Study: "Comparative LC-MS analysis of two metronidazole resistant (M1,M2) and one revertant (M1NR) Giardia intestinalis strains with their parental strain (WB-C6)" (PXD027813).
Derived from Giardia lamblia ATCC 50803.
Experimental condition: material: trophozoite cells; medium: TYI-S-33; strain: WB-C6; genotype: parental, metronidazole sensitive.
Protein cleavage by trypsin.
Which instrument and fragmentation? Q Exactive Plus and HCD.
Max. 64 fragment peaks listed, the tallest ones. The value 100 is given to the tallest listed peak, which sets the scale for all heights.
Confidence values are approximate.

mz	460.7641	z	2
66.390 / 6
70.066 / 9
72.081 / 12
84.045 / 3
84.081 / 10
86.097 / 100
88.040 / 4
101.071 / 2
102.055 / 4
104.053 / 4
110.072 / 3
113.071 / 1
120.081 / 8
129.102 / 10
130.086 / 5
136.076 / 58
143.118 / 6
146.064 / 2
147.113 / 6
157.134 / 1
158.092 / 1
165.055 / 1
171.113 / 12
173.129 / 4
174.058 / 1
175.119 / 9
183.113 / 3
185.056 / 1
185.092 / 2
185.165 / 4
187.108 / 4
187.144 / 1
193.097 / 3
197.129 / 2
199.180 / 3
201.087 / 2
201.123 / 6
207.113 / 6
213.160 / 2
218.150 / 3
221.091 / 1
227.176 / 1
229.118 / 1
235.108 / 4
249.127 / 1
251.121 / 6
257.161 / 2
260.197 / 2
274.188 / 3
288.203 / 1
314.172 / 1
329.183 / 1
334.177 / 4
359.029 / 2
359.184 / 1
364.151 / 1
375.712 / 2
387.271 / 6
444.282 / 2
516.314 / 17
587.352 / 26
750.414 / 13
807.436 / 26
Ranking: {"LGYAEIVR": "99%"}
PTMs: none; Monoisotopic mass: 919.5127 Da; Mass error: +1.0 ppm; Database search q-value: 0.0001
Peak annotations:
66.390 / 6 (n/a)
70.066 / 9 (n/a)
72.081 / 12 (immonium V)
84.045 / 3 (immonium E-H2O)
84.081 / 10 (n/a)
86.097 / 100 (immonium L/I)
88.040 / 4 (n/a)
101.071 / 2 (n/a)
102.055 / 4 (immonium E)
104.053 / 4 (n/a)
110.072 / 3 (n/a)
113.071 / 1 (n/a)
120.081 / 8 (n/a)
129.102 / 10 (n/a)
130.086 / 5 (n/a)
136.076 / 58 (immonium Y)
143.118 / 6 (a2)
146.064 / 2 (n/a)
147.113 / 6 (n/a)
157.134 / 1 (n/a)
158.092 / 1 (y1-NH3)
165.055 / 1 (n/a)
171.113 / 12 (b2)
173.129 / 4 (n/a)
174.058 / 1 (n/a)
175.119 / 9 (y1)
183.113 / 3 (n/a)
185.056 / 1 (n/a)
185.092 / 2 (n/a)
185.165 / 4 (int(IV-CO))
187.108 / 4 (n/a)
187.144 / 1 (n/a)
193.097 / 3 (int(GY-CO))
197.129 / 2 (n/a)
199.180 / 3 (n/a)
201.087 / 2 (int(AE))
201.123 / 6 (n/a)
207.113 / 6 (int(YA-CO))
213.160 / 2 (int(IV))
218.150 / 3 (n/a)
221.091 / 1 (int(GY))
227.176 / 1 (n/a)
229.118 / 1 (n/a)
235.108 / 4 (int(YA))
249.127 / 1 (n/a)
251.121 / 6 (n/a)
257.161 / 2 (y2-NH3)
260.197 / 2 (n/a)
274.188 / 3 (y2)
288.203 / 1 (n/a)
314.172 / 1 (int(AEI))
329.183 / 1 (n/a)
334.177 / 4 (b3)
359.029 / 2 (n/a)
359.184 / 1 (n/a)
364.151 / 1 (int(YAE))
375.712 / 2 (y6(2+))
387.271 / 6 (y3)
444.282 / 2 (n/a)
516.314 / 17 (y4)
587.352 / 26 (y5)
750.414 / 13 (y6)
807.436 / 26 (y7)